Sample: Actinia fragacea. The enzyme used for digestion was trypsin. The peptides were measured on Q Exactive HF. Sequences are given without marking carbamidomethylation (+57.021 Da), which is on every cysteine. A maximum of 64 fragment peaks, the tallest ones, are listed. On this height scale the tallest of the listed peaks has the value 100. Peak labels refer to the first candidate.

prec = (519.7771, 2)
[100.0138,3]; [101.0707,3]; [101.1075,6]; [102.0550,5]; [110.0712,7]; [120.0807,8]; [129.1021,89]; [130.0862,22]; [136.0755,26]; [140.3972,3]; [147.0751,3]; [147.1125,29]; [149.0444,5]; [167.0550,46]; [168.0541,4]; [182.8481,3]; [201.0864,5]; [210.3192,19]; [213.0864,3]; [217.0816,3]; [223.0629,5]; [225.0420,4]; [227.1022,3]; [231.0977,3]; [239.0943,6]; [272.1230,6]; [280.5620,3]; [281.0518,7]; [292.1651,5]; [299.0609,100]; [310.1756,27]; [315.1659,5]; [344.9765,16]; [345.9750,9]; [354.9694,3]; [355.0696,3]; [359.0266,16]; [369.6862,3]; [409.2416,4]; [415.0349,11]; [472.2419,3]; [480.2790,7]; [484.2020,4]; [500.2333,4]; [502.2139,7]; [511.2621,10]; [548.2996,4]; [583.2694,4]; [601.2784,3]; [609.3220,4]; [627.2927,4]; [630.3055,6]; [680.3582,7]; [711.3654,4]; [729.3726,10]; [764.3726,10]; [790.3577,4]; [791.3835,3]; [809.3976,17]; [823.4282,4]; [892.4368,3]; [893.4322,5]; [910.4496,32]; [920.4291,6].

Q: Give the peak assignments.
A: y(1)-H2O at 129.1021, y(8) at 910.4496, y(1) at 147.1125, y(2) at 310.1756, immonium Y at 136.0755, y(1)-NH3 at 130.0862, y(7) at 809.3976, prec-NH3^2 at 511.2621, b(7) at 729.3726, y(4) at 480.2790, y(6) at 680.3582, a(1) at 101.1075, int. AEA at 272.1230, b(6) at 630.3055, y(8)-NH3 at 893.4322, y(2)-H2O at 292.1651, immonium E at 102.0550, y(5) at 609.3220, y(3) at 409.2416, b(7)-H2O at 711.3654, b(8) at 892.4368, y(7)-H2O at 791.3835

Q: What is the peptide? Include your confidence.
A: KTEAEAVYK
Match probability: 0.99

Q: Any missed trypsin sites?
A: 1 altogether: after K1.

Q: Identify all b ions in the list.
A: b6, b7 and b8.

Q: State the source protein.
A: Amine oxidase (LOC116308551, A0A6P8J5B0, Actinia tenebrosa), residues 610 to 618.